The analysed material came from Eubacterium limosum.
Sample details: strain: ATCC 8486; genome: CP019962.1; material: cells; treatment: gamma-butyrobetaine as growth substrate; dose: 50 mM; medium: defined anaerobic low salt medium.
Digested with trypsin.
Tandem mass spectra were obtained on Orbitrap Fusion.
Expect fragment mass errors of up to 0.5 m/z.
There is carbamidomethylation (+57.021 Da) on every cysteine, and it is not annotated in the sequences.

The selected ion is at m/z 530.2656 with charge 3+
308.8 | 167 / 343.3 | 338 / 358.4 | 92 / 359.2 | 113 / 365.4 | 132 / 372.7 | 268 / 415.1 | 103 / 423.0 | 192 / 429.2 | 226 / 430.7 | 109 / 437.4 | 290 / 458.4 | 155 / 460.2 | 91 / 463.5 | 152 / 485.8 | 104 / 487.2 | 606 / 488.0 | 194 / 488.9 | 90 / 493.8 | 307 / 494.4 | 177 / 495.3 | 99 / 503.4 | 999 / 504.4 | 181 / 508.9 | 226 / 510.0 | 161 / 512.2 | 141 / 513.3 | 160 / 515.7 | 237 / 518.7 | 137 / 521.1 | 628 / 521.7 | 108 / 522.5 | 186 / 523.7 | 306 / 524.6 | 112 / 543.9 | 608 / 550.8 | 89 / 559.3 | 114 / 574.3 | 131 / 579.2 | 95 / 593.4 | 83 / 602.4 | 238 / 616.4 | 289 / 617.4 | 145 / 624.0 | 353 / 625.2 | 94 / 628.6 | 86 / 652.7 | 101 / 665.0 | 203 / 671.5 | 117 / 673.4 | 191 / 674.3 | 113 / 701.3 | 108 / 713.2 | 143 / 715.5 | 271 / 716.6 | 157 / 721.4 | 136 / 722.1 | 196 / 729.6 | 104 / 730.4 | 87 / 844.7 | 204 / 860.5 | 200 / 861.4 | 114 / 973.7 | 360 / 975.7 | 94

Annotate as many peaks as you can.
343.3 is y3, 460.2 is b5, 487.2 is b10^2, 503.4 is y4, 504.4 is y4 13C, 543.9 is b11^2, 559.3 is b6, 616.4 is y5, 617.4 is y5 13C, 624.0 is b12^2, 729.6 is y14^2 or y6, 860.5 is b9, 861.4 is b9 13C, 973.7 is b10

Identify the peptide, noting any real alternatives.
MGEAAVTEALLCPAR
Probability correct: 0.99

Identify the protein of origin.
V-type ATP synthase subunit D (atpD, A0AAC9QX93), residues 72 to 86.